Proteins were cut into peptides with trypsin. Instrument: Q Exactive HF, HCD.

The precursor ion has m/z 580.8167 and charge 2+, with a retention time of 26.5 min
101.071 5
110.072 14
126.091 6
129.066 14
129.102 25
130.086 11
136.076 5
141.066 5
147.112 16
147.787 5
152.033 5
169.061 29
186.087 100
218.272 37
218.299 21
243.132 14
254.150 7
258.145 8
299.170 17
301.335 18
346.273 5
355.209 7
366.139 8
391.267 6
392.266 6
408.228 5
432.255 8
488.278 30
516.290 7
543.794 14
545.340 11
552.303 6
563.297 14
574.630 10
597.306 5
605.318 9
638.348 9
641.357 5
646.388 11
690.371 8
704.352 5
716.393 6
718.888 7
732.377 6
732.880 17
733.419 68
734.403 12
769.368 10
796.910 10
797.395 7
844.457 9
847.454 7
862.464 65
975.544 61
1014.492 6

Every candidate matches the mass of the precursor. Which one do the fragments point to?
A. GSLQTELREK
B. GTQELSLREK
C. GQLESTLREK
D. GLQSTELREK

C (GQLESTLREK).

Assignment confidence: 0.99
Assigned peaks:
ion	m/z
y1	147.11
y3	432.26
y4	545.34
y5	646.39
y6	733.42
y7	862.46
y8	975.54
y8++	488.28
y9++	552.30
b2	186.09
b3	299.17
y1-H2O	129.10
y1-NH3	130.09
y2-H2O	258.15
y6-NH3	716.39
y7-H2O	844.46
y9-NH3++	543.79
b2-NH3	169.06
internal LE	243.13
imm. Q	101.07